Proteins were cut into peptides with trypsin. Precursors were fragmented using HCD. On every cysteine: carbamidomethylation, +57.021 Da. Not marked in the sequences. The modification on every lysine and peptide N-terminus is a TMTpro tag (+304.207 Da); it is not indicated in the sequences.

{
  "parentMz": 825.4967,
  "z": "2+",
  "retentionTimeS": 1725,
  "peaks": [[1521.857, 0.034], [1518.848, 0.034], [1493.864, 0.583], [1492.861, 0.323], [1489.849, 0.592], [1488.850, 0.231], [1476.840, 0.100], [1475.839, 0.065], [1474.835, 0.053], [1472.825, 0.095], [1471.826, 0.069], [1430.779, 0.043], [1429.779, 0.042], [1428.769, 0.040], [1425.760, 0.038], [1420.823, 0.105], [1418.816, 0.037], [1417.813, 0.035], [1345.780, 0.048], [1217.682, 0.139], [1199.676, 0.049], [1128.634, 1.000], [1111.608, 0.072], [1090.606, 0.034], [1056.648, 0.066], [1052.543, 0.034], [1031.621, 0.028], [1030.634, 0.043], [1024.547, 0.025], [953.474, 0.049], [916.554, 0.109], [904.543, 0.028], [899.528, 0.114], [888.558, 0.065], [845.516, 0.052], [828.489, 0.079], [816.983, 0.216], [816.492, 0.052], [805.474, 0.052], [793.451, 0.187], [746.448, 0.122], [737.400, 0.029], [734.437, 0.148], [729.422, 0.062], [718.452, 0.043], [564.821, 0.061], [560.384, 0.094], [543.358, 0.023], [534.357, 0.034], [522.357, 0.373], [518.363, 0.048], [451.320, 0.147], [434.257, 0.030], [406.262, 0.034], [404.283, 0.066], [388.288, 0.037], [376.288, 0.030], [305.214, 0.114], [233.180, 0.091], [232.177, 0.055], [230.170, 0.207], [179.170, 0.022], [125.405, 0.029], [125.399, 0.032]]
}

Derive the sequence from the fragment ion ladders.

The neutral mass calculated from the precursor m/z 825.4967 and charge 2+ is 1648.979 Da.

y ladder, read from the C-terminal end, beginning with water plus a proton (19.018):
y1 451.320: +432.302 = K(+304.21)
y2 522.357: +71.037 = A
y4 734.437: +212.080 = maybe D + P; order not shown
y5 805.474: +71.037 = A
y6 904.543: +99.069 = V
y? 1090.606: +186.063 = maybe W, or A + D, or E + G; order not shown
From the last y ion to the whole peptide (MH+): 559.38 = maybe R + V, after taking off the terminal +304.21; order not shown

We read the b series from the N-terminus, starting from a proton (1.007):
b1 404.283: +403.276 = V with the terminal +304.21
b2 560.384: +156.101 = R
b? 746.448: +186.064 = maybe W, or A + D, or E + G; order not shown
b? 845.516: +99.068 = V
b? 916.554: +71.038 = A
b? 1128.634: +212.080 = maybe D + P; order not shown
b? 1199.676: +71.042 = A
Step from the last b ion to MH+ less water: 432.30 = K(+304.21)

So far the sequence reads VR[186.064 Da]VA[212.080 Da]AK, with masses in place of the unread parts.

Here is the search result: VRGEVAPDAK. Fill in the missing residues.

The gap of 186.064 is GE, calculated 186.064.
The gap of 212.080 is PD, calculated 212.080.
Total: 1648.976 Da calculated, 1648.979 Da from the precursor.

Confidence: almost certain
Fragment annotation: {"tag ion": 305.214, "a1": 376.288, "b1": 404.283, "y1": 451.320, "y2": 522.357, "b2-NH3": 543.358, "b2": 560.384, "b8^2": 564.821, "a4": 718.452, "b4-NH3": 729.422, "y4": 734.437, "b4": 746.448, "y5": 805.474, "p-H2O^2": 816.492, "p-NH3^2": 816.983, "b5-NH3": 828.489, "b5": 845.516, "a6": 888.558, "b6-NH3": 899.528, "y6": 904.543, "b6": 916.554, "y8": 1090.606, "b8-NH3": 1111.608, "b8": 1128.634, "b9": 1199.676}